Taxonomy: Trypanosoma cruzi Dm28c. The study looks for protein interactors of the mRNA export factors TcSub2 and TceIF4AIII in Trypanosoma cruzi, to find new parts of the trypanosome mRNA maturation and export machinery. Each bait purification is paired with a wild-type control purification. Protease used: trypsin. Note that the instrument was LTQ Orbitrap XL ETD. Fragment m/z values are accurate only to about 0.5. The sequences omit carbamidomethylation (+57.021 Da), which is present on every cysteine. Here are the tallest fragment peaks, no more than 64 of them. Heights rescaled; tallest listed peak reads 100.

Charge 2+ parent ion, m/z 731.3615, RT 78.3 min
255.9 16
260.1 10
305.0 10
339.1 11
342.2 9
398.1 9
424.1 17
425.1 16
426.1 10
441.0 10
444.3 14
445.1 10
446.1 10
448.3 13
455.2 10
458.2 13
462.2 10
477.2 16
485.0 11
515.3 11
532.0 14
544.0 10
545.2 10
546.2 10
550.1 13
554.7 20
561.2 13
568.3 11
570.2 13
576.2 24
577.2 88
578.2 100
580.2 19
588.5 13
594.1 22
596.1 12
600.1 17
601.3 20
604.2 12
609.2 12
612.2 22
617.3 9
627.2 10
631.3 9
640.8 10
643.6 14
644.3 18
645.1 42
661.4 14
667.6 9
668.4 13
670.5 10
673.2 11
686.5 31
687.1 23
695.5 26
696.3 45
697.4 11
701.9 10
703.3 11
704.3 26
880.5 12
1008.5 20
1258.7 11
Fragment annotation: b3 = 342.2, y4 = 448.3, b4 = 455.2, b5 = 570.2, y5 = 577.2, b11 = 1258.7
Putative peptide: [Formyl]-TLVLDEADEMLGK (0.35)